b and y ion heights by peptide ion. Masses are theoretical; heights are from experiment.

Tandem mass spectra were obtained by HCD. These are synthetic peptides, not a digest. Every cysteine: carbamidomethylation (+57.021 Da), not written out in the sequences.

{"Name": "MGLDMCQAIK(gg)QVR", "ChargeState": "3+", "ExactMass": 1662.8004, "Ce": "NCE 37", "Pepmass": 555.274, "data": [[175.119, 31, "y_1"], [189.069, 24, "b_2"], [274.187, 16, "y_2"], [302.153, 6, "b_3"], [322.696, 2, "y_4++"], [379.238, 5, "y_5++"], [402.246, 45, "y_3"], [417.180, 15, "b_4"], [548.221, 6, "b_5"], [558.801, 7, "y_8++"], [624.321, 3, "y_9++"], [644.384, 100, "y_4"], [681.834, 2, "y_10++"], [708.251, 2, "b_6"], [757.468, 71, "y_5"], [828.505, 87, "y_6"], [956.564, 54, "y_7"], [1116.594, 43, "y_8"], [1247.635, 6, "y_9"], [1362.662, 6, "y_10"]]}

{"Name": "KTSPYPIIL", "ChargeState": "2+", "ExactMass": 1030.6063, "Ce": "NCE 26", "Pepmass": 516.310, "data": [[132.102, 21, "y_1"], [245.186, 29, "y_2"], [317.182, 1, "b_3"], [337.679, 31, "b_6++"], [394.221, 7, "b_7++"], [450.763, 3, "b_8++"], [455.323, 5, "y_4"], [577.298, 24, "b_5"], [674.351, 2, "b_6"], [787.435, 100, "b_7"], [900.519, 33, "b_8"]]}

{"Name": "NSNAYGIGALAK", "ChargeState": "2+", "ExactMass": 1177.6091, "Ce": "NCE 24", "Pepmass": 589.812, "data": [[147.113, 7, "y_1"], [202.082, 66, "b_2"], [218.150, 11, "y_2"], [316.125, 21, "b_3"], [331.234, 8, "y_3"], [387.162, 52, "b_4"], [396.734, 1, "y_8++"], [402.271, 5, "y_4"], [459.293, 39, "y_5"], [489.274, 6, "y_10++"], [532.790, 7, "y_11++"], [550.226, 9, "b_5"], [572.377, 12, "y_6"], [607.247, 2, "b_6"], [629.398, 100, "y_7"], [720.331, 3, "b_7"], [792.461, 97, "y_8"], [848.390, 2, "b_9"], [863.499, 50, "y_9"], [961.474, 1, "b_10"], [977.541, 47, "y_10"], [1064.573, 3, "y_11"]]}

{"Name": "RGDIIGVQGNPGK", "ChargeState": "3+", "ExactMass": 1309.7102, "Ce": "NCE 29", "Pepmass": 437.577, "data": [[147.113, 5, "y_1"], [204.134, 5, "y_2"], [278.166, 4, "b_5++"], [300.659, 4, "y_6++"], [301.187, 45, "y_3"], [306.677, 4, "b_6++"], [329.157, 31, "b_3"], [350.193, 2, "y_7++"], [415.230, 5, "y_4"], [442.241, 67, "b_4"], [472.251, 30, "y_5"], [555.325, 17, "b_5"], [600.310, 37, "y_6"], [612.346, 100, "b_6"], [699.378, 4, "y_7"], [711.415, 18, "b_7"], [756.400, 24, "y_8"]]}

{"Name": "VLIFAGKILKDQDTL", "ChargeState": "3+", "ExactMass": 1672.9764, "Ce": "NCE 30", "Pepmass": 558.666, "data": [[132.102, 19, "y_1"], [213.160, 85, "b_2"], [326.244, 11, "b_3"], [348.177, 2, "y_3"], [473.312, 2, "b_4"], [476.235, 3, "y_4"], [537.314, 2, "y_9++"], [544.349, 2, "b_5"], [565.824, 7, "y_10++"], [591.262, 2, "y_5"], [601.343, 27, "y_11++"], [674.877, 47, "y_12++"], [719.357, 16, "y_6"], [721.424, 5, "b_13++"], [729.466, 3, "b_7"], [731.419, 100, "y_13++"], [771.948, 3, "b_14++"], [832.441, 18, "y_7"], [842.550, 3, "b_8"], [945.525, 14, "y_8"], [1073.620, 2, "y_9"], [1130.642, 7, "y_10"], [1201.679, 9, "y_11"], [1348.747, 1, "y_12"]]}

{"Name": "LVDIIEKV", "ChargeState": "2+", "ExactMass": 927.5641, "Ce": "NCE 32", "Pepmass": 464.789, "data": [[118.086, 5, "y_1"], [213.160, 59, "b_2"], [246.181, 99, "y_2"], [328.187, 65, "b_3"], [375.224, 55, "y_3"], [441.271, 12, "b_4"], [488.308, 42, "y_4"], [554.355, 1, "b_5"], [601.392, 24, "y_5"], [716.419, 100, "y_6"], [815.487, 24, "y_7"]]}